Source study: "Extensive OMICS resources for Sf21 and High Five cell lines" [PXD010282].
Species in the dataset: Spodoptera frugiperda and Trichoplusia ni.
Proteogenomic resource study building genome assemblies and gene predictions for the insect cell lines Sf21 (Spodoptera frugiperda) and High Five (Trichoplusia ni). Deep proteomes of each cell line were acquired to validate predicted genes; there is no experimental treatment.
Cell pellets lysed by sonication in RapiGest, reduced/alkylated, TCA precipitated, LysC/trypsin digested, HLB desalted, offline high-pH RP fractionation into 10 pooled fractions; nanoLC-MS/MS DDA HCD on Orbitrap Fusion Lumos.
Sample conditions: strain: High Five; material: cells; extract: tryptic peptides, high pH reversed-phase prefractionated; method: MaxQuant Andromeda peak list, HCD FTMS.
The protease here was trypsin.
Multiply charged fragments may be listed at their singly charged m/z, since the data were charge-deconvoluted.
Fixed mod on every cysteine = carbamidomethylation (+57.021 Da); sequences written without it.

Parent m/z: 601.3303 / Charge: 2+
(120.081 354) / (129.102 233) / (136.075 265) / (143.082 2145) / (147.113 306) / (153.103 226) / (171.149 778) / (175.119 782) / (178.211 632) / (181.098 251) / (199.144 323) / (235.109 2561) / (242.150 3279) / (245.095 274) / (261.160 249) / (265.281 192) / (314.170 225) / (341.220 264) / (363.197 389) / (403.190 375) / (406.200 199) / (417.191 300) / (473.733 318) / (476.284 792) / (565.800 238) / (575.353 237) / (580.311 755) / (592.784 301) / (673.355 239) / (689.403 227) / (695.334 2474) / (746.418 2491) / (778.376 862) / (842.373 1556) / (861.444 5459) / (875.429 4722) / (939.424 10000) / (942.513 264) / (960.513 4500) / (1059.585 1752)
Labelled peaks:
| m/z | ion |
|---|---|
| 861.444 | y8 |
| 960.513 | y9 |
| 242.150 | b2 |
| 746.418 | y7 |
| 143.082 | b1 |
| 1059.585 | y10 |
| 476.284 | y4 |
| 175.119 | y1 |
| 171.149 | int VV-CO |
| 363.197 | y3 |
| 199.144 | int VV |
| 341.220 | b3 |
| 575.353 | y5 |
| 314.170 | int VVD |
Candidates, best first:
* (carb)-VVVDGNVITSR (highly likely, 85%)
* other (less likely, 15%)
Molecular formula: C50H88N16O18 | Mass error: -0.2 ppm | Share of listed intensity explained: 45% | Bonds covered: 8 of 10 | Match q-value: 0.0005 | Protein: Protein dj-1beta-like (LOC113499066, A0A7E5W4N4) | Protein positions: 197-207